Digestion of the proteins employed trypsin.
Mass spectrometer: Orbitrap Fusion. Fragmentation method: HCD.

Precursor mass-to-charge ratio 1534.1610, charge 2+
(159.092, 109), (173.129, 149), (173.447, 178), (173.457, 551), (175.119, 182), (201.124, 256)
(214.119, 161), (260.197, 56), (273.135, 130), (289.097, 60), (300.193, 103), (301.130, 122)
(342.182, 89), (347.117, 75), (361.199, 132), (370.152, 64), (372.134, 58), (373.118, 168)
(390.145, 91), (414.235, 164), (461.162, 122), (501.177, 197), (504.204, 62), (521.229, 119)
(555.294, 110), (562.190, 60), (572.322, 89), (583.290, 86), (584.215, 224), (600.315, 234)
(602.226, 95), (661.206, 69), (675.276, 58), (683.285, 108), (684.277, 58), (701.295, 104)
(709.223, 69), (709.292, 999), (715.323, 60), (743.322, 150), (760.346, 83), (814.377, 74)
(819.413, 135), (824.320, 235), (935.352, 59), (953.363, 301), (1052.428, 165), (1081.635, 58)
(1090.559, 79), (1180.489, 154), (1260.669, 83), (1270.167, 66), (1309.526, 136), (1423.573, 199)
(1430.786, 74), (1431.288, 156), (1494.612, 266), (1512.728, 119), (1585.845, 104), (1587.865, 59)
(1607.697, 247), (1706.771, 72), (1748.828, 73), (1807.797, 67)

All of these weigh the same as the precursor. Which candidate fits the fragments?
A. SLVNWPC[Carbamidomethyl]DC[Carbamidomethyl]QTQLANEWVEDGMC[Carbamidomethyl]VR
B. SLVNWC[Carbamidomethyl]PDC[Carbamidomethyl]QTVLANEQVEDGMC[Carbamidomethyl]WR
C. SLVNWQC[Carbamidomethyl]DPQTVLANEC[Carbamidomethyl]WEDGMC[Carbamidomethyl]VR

Option B: SLVNWC[Carbamidomethyl]PDC[Carbamidomethyl]QTVLANEQVEDGMC[Carbamidomethyl]WR.

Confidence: 99%
Matched peaks:
mz,ion
175.119,y1
361.199,y2
521.229,y3
709.292,y5
824.320,y6
953.363,y7
1052.428,y8
1180.489,y9
1309.526,y10
1423.573,y11
1494.612,y12
1607.697,y13
1706.771,y14
201.124,b2
300.193,b3
414.235,b4
600.315,b5
760.346,b6
504.204,y3-NH3
935.352,y7-H2O
583.290,b5-NH3
743.322,b6-NH3
173.129,a2
572.322,a5
214.119,VN internal
273.135,NW-CO internal
289.097,C[Carbamidomethyl]Q internal
301.130,NW internal
347.117,WC[Carbamidomethyl] internal
372.134,C[Carbamidomethyl]QT-H2O internal
373.118,C[Carbamidomethyl]PD internal
390.145,C[Carbamidomethyl]QT internal
461.162,NWC[Carbamidomethyl] internal
501.177,PDC[Carbamidomethyl]Q internal
602.226,PDC[Carbamidomethyl]QT internal
701.295,PDC[Carbamidomethyl]QTV internal
159.092,Imm-W